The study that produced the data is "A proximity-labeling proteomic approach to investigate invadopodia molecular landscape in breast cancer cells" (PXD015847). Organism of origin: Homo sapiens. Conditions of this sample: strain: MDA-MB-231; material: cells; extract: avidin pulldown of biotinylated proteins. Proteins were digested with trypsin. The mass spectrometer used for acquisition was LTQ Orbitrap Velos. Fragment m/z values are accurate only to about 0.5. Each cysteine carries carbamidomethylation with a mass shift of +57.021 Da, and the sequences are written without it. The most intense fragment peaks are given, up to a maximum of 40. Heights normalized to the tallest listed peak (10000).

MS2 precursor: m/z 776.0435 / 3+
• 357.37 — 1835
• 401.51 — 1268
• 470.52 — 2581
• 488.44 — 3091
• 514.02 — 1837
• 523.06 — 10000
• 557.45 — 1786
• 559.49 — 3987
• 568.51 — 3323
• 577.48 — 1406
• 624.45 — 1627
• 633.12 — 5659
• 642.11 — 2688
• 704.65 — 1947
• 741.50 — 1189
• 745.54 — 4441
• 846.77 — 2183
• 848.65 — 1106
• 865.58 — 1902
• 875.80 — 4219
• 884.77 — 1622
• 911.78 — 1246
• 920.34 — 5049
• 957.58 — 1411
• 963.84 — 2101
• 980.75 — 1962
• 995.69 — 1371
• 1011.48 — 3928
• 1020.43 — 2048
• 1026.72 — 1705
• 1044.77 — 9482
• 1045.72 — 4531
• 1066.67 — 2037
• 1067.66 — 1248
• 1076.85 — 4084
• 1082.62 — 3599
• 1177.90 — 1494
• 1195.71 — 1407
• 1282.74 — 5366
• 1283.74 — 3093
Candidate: [Acetyl]-VFHYFESNSEPTTWASIIR 0.70
Peak labels: 401.51 (y3); 470.52 (y4-18); 488.44 (y4); 514.02 (y9-18(2+)); 523.06 (y9(2+)); 559.49 (y5); 568.51 (b9-18(2+)); 577.48 (b9(2+)); 633.12 (b10-18(2+)); 642.11 (b10(2+)); 745.54 (y6); 846.77 (y7); 865.58 (b6); 884.77 (b14(2+)); 920.34 (b15(2+)); 963.84 (b16(2+)); 1020.43 (b17(2+)); 1026.72 (y9-18); 1044.77 (y9); 1045.72 (y9 iso1); 1066.67 (b8); 1067.66 (b8 iso1); 1076.85 (b18(2+)); 1282.74 (b10); 1283.74 (b10 iso1)